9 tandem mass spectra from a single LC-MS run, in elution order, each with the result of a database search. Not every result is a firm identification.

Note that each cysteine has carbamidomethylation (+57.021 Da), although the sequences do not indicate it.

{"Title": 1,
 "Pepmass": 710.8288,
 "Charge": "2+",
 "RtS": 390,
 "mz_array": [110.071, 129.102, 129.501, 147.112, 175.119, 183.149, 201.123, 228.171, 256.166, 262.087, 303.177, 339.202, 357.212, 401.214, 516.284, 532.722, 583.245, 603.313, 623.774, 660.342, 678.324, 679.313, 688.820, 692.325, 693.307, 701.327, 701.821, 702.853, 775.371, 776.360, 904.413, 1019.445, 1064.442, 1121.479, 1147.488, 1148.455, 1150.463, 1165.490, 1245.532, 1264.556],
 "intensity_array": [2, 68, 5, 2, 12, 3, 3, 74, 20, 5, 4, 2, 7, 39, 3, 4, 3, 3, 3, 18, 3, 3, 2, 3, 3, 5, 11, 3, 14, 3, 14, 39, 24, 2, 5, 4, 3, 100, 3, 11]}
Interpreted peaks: 175.119 y1; 401.214 y3; 701.327 precursor-H2O(2+); 701.821 precursor-NH3(2+); 775.371 y7; 904.413 b8; 1019.445 b9; 1150.463 y10; 1245.532 b11
Best match: IRDEMASTDPER as its M+1 isotope (prob. 0.55)

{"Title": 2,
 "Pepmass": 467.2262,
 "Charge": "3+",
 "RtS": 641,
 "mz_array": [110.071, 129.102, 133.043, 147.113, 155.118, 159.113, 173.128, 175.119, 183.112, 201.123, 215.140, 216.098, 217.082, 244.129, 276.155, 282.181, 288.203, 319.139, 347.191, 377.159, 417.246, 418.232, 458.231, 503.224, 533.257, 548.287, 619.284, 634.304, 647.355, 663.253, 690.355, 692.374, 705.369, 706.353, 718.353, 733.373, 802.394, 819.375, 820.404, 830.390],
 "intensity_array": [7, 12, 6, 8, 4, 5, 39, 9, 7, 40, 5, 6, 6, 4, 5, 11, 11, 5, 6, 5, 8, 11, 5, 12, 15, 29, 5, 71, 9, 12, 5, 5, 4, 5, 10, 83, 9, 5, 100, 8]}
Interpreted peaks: 110.071 H immonium; 175.119 y1; 244.129 b2; 288.203 y2; 377.159 b6(2+); 417.246 y3; 548.287 y4; 647.355 y5
Best match: KN(+0.98)HENEVMELR (prob. 0.80); alternatively KNHEN(+0.98)EVMELR (prob. 0.05)
The fragments leave the site open.

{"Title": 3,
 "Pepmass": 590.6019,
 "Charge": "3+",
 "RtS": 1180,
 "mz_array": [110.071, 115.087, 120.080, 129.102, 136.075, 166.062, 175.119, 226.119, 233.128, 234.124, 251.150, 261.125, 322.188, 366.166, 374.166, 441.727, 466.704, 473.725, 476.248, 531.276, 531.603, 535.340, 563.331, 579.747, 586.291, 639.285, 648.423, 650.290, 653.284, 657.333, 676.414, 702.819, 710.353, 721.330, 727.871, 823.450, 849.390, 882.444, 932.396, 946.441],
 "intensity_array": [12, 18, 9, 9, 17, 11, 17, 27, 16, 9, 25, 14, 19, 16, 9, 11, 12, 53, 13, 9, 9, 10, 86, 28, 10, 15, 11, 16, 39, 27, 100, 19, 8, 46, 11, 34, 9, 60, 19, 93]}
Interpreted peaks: 110.071 H immonium; 120.080 F immonium; 136.075 Y immonium; 366.166 y3; 466.704 b8(2+); 579.747 b10(2+); 653.284 b11(2+); 702.819 b12(2+); 932.396 b8
Best match: GQQHSHEQPEFVPYS (prob. 0.80)

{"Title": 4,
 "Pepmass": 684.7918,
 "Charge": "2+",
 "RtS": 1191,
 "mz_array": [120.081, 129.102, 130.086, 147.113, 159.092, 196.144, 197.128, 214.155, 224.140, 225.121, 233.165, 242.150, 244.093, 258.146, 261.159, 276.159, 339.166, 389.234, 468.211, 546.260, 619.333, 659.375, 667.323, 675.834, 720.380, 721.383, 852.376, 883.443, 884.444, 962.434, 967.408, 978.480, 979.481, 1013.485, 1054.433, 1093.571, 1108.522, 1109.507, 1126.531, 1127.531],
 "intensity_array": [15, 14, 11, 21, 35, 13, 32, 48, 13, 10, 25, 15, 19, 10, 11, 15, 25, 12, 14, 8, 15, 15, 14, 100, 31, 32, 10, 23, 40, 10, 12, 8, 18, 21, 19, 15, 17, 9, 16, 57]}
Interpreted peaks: 129.102 y1-H2O; 130.086 y1-NH3; 147.113 y1; 159.092 W immonium; 852.376 y7; 967.408 y8; 1054.433 y9
Best match: GAWSDSSEEWSK (prob. 0.90)

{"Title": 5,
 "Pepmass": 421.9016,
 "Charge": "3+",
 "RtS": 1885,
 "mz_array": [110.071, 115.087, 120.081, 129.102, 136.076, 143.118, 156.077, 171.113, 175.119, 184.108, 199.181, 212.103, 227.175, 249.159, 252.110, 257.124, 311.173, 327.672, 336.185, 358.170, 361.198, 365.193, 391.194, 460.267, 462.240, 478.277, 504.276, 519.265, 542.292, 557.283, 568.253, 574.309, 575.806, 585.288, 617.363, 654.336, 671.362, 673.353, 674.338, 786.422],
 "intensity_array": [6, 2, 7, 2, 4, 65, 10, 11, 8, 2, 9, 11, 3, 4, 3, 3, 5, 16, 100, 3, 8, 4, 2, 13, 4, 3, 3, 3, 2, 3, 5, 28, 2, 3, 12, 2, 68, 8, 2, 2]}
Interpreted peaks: 110.071 H immonium; 156.077 y1; 199.181 a2; 227.175 b2; 257.124 y2; 358.170 y3; 460.267 b4-H2O; 462.240 y8(2+); 478.277 b4; 519.265 y9(2+); 542.292 y5; 575.806 y10(2+); 786.422 y7
Best match: ILNHIMAITTH (prob. 0.90)

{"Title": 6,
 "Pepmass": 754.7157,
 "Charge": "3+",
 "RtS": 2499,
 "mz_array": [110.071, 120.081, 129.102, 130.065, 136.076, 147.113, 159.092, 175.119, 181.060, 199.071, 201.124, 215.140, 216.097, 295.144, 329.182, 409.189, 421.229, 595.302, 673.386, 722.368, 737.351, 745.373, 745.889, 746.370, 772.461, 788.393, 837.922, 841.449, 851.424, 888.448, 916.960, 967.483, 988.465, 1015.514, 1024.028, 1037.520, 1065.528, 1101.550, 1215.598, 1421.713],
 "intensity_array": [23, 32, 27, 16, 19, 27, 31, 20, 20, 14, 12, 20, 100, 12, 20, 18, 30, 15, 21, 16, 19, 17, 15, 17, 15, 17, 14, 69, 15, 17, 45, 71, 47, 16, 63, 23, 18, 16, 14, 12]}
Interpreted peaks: 129.102 y1-H2O; 147.113 y1; 199.071 b2-NH3; 215.140 internal LT; 216.097 b2; 329.182 b3; 421.229 y7(2+); 837.922 y15(2+); 841.449 y7; 888.448 y16(2+); 916.960 y17(2+); 967.483 y18(2+); 1015.514 y19-NH3(2+); 1024.028 y19(2+); 1037.520 a10; 1065.528 b10
Best match: SQLTGTINVEVDAAPQQNLNK with a sodium ion in place of a proton (+21.982 Da); the site is not settled (prob. 0.40)

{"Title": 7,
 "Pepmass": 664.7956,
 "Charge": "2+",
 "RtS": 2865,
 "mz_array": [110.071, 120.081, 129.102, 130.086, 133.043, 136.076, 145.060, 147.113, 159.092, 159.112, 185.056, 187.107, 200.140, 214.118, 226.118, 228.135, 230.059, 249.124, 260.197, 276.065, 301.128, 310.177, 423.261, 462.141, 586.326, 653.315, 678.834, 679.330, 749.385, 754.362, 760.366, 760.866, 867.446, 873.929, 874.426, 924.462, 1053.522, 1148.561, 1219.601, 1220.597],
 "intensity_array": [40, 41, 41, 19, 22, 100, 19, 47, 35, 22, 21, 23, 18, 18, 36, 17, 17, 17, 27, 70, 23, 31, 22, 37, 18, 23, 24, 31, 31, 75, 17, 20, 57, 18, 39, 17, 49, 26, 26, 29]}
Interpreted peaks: 129.102 y1-H2O; 130.086 y1-NH3; 133.043 a1; 136.076 Y immonium; 147.113 y1; 159.092 W immonium; 276.065 b2; 310.177 y2; 462.141 b3; 653.315 y5; 754.362 y6; 867.446 y7; 1053.522 y8
Best match: CDWLTIDDYK (prob. 0.99)

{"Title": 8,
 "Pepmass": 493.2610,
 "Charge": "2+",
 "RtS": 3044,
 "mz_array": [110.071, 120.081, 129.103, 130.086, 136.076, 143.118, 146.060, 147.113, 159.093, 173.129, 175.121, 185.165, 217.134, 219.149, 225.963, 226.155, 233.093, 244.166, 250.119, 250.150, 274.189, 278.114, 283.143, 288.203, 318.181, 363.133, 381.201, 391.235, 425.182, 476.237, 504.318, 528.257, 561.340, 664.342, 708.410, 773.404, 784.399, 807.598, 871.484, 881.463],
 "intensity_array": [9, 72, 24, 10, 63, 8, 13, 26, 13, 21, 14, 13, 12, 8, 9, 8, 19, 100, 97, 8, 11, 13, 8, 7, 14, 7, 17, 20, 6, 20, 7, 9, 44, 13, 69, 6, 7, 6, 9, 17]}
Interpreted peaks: 120.081 F immonium; 129.103 y1-H2O; 130.086 y1-NH3; 136.076 Y immonium; 147.113 y1; 226.155 y2-H2O; 244.166 y2; 250.119 a2; 278.114 b2; 318.181 internal FGL; 391.235 y3; 425.182 b3; 504.318 y4; 561.340 y5; 708.410 y6
Best match: NYFGLFPK (prob. 0.99)

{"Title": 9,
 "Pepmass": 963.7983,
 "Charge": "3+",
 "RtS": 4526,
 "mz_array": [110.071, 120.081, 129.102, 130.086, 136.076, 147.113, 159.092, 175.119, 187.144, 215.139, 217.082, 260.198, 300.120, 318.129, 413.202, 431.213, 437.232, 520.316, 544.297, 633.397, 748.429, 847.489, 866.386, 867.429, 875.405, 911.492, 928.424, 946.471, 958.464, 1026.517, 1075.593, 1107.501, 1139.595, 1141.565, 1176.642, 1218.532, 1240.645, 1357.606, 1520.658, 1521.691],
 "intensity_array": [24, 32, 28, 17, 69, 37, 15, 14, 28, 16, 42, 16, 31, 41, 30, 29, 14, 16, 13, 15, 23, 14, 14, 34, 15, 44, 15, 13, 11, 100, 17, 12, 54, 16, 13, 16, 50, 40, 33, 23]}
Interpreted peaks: 110.071 H immonium; 129.102 y1-H2O; 130.086 y1-NH3; 136.076 Y immonium; 147.113 y1; 159.092 W immonium; 187.144 y3(2+); 215.139 internal TI; 217.082 b2; 260.198 y2; 300.120 b3-H2O; 318.129 b3; 413.202 b4-H2O; 431.213 b4; 437.232 internal IWH; 520.316 y4; 544.297 b5; 633.397 y5; 748.429 y6; 847.489 y7-CH4SO; 866.386 b14-H2O(2+); 867.429 b7; 911.492 y7; 946.471 b8-H2O; 1026.517 y8; 1139.595 y9; 1176.642 y10-CH4SO; 1240.645 y10; 1357.606 b11; 1520.658 b12
Best match: TDTIIWHPDYDYQTLDYDIM(+15.99)LIK as its M+1 isotope (prob. 0.99)

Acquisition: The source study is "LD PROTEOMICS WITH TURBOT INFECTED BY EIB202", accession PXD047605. The sample was taken from Scophthalmus maximus. The sample: material: liver lipid droplets; time: 48 hours post-injection; treatment: PBS injection (control). The sample was digested using trypsin. Instrument and fragmentation method: Q Exactive HF, HCD.